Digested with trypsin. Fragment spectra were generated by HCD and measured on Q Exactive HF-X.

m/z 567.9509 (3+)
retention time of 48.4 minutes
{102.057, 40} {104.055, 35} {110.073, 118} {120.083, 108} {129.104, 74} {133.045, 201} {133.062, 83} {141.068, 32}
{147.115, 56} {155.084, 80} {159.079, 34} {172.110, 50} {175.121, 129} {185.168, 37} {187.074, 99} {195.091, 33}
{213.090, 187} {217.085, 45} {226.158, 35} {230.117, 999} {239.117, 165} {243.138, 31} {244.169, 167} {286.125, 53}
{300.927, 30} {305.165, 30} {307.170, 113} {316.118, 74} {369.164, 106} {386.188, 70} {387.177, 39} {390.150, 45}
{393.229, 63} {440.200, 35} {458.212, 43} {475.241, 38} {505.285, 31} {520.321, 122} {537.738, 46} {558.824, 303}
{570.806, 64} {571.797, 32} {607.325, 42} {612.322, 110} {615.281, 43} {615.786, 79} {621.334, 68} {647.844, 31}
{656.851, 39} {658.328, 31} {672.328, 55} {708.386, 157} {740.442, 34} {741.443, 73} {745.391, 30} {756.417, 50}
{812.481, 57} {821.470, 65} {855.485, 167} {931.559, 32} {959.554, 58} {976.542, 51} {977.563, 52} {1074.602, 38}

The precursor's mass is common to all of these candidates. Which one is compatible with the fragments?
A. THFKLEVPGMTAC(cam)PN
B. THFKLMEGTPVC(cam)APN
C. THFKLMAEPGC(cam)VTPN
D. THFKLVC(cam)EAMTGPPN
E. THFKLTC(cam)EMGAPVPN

A. Ion matches (b and y): 10 for A, 5 for B, 4 for C, 4 for D and 4 for E.

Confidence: 99%
Peak identities: y(1) = 133.062, y(2) = 230.117, y(3) = 390.150, b(2) = 239.117, b(3) = 386.188, b(6) = 756.417, b(7) = 855.485, b(9)^2 = 505.285, b(10)^2 = 570.806, b(11)^2 = 621.334, b(12)^2 = 656.851, y(2)-17 = 213.090, b(11)-18^2 = 612.322, b(12)-18^2 = 647.844, int(PG) = 155.084, int(LE) = 243.138, int(PGM) = 286.125, int(PGMT) = 387.177, int(PGMTA) = 458.212, imm(E) = 102.057, imm(M) = 104.055, imm(H) = 110.073, imm(F) = 120.083, imm(C(cam)) = 133.045